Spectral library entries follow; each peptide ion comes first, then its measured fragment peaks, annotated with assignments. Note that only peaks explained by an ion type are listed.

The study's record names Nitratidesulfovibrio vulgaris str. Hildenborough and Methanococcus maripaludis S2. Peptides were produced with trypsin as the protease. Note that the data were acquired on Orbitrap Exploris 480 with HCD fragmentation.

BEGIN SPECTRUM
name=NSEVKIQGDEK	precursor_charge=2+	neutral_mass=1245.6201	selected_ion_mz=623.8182
                m/e  relative abundance          assignment
            101.072                   8               Imm-Q
            129.103                 100               y1-18
            130.086                  27               y1-17
            147.113                  43                  y1
            174.088                  11                  a2
            202.083                  26                  b2
            258.146                  14               y2-18
            276.156                  22                  y2
            314.098                   9               b3-17
            331.126                  19                  b3
            469.315                  56       internal VKIQ
            566.795                  11               y10^2
            576.262                  14                  y5
            689.354                  24                  y6
            817.436                  30                  y7
            916.512                  23                  y8
            971.474                  17                  b9
           1045.548                  21                  y9
END SPECTRUM
Probability: 0.99

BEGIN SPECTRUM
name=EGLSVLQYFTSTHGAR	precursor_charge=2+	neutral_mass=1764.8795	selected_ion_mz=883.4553
                m/e  relative abundance          assignment
            120.081                   8               Imm-F
            136.076                  18               Imm-Y
            175.120                  10                  y1
            187.072                  14                  b2
            242.152                  10         internal LQ
            300.156                  14                  b3
            303.178                  14                  y3
            369.178                  34               b4-18
            387.189                  15                  b4
            468.247                  33               b5-18
            541.285                  10                  y5
            581.331                   9               b6-18
            628.320                  23                  y6
            640.826                   9               y11^2
            729.367                  40                  y7
            733.874                   8               y13^2
            874.449                  10      precursor-18^2
            876.438                  71                  y8
           1039.498                 100                  y9
           1150.541                  16              y10-17
           1167.559                  88                 y10
           1280.645                  77                 y11
           1379.703                  12                 y12
END SPECTRUM
Probability: 0.99

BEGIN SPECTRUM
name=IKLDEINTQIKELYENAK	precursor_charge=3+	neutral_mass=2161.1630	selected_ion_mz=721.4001
                m/e  relative abundance          assignment
            101.071                   2               Imm-Q
            129.102                 100               y1-18
            130.087                   3               y1-17
            136.075                   4               Imm-Y
            147.113                   8                  y1
            218.151                   4                  y2
            229.118                   4         internal LD
            242.187                  15                  b2
            245.077                   3         internal DE
            315.168                   2               y3-17
            332.194                   6                  y3
            337.262                   2               b3-18
            355.271                   6                  b3
            358.162                   9        internal LDE
            461.237                   4                  y4
            470.298                   2                  b4
            497.767                   3                y8^2
            599.336                   3                  b5
            624.300                   7                  y5
            668.862                   2               y11^2
            669.361                   3           y11^2 13C
            683.703                  24               y17^3
            713.407                   4               b12^2
            715.720                   2      precursor-17^3
            725.883                   7               y12^2
            737.382                   6                  y6
            782.425                   7               y13^2
            846.945                   7               y14^2
            848.415                   2               y7-18
            866.427                  13                  y7
            895.953                   3            y15-17^2
            904.461                  21               y15^2
            951.995                   3            y16-18^2
            952.490                   7            y16-17^2
            961.001                  49               y16^2
            994.522                  13                  y8
           1025.052                   5               y17^2
           1055.567                   4                  b9
           1107.605                   9                  y9
           1168.663                   2                 b10
           1235.661                   3                 y10
           1336.715                   3                 y11
           1450.762                   3                 y12
           1451.761                   3             y12 13C
END SPECTRUM
Probability: 0.99

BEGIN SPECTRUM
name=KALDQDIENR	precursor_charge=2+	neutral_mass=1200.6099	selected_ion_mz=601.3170
                m/e  relative abundance          assignment
            101.108                  11                  a1
            129.114                   3               Imm-R
            157.134                   4      internal AL-28
            172.144                   2                  a2
            175.120                  11                  y1
            182.130                   6               b2-18
            183.114                   9               b2-17
            185.128                   3         internal AL
            200.140                  17                  b2
            244.092                   2         internal DQ
            272.137                   5               y2-17
            285.230                   3                  a3
            289.163                  29                  y2
            295.214                   8               b3-18
            296.197                   3               b3-17
            313.225                  14                  b3
            359.121                   3        internal DQD
            411.227                   4               b4-17
            418.206                  12                  y3
            428.253                  24                  b4
            472.208                   3       internal LDQD
            531.290                  38                  y4
            539.284                   2               b5-17
            556.309                   3                  b5
            592.310                  11      precursor-18^2
            592.802                  42      precursor-17^2
            646.317                  25                  y5
            653.328                   2               b6-18
            654.312                   3               b6-17
            671.340                  13                  b6
            757.347                  12               y6-17
            774.378                  58                  y6
            784.422                   4                  b7
            872.376                   4               y7-17
            889.405                  76                  y7
            896.447                   2               b8-17
            913.468                  10                  b8
            985.464                   4               y8-17
           1002.489                  98                  y8
           1027.511                   2                  b9
           1056.503                   5               y9-17
           1073.526                 100                  y9
END SPECTRUM
Probability: 0.99